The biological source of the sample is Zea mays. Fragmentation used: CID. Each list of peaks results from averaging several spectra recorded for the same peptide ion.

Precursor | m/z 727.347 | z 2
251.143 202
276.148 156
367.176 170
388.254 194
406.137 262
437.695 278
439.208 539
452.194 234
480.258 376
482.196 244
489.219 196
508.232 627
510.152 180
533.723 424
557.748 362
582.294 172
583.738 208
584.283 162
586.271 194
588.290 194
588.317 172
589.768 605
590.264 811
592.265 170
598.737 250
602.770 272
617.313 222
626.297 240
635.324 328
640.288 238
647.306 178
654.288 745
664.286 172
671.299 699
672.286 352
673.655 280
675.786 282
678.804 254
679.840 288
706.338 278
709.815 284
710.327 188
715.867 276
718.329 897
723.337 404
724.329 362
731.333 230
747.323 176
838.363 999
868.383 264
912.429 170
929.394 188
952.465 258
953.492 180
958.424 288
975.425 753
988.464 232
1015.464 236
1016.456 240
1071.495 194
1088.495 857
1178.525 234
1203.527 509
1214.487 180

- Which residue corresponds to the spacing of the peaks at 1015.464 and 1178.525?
  They sit 163.061 apart, and that matches tyrosine (Y) (residue mass 163.063).

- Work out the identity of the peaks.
  - y2 +EK, 276.148
- y3 +Y, 439.208
- y4 +F, 586.271
- y5 +H, 723.337
- y6 +D, 838.363
- y7 +H, 975.425
- y8 +L, 1088.495
- y9 +D, 1203.527
- b2 +LH, 251.143
- b6, 731.333
- b7 +H, 868.383
- b8 +F, 1015.464
- b8++, 508.232
- b9 +Y, 1178.525
- b9++, 589.768
- b10++ +E, 654.288
- y7-NH3, 958.424
- y8-NH3, 1071.495
- prec-H2O++, 718.329
- b9++ iso1, 590.264
- y5 iso1, 724.329
- b8 iso1, 1016.456

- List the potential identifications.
    LHDLHDHFYEK | secure

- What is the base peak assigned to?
  The annotation at m/z 838.363 is y6, which stands for the last 6 residues (DHFYEK), charge 1+.